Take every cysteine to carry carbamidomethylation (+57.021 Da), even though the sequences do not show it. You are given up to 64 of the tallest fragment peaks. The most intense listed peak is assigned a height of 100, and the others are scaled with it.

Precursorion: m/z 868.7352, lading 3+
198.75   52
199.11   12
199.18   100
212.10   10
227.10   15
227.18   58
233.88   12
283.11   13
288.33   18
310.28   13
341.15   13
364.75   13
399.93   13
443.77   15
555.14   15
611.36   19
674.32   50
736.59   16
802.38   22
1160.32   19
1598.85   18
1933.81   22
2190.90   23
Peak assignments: 199.11 (internal PE-CO); 199.18 (a2); 212.10 (internal NP); 227.10 (internal PE); 227.18 (b2); 341.15 (internal NPE); 674.32 (y6); 802.38 (y7); 1933.81 (y17-NH3)
Likeliest peptide: IINPESNTSSTETYQHQHSSTSR
Posterior probability: 60%
Could also be: anything else, probability 40%
Precursor neutral mass: 2603.184 Da

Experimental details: organism=Schistosoma mansoni. Sample conditions: material: esophageal fragment; time: adult, 45 days after mouse infection. The proteins were cleaved with trypsin.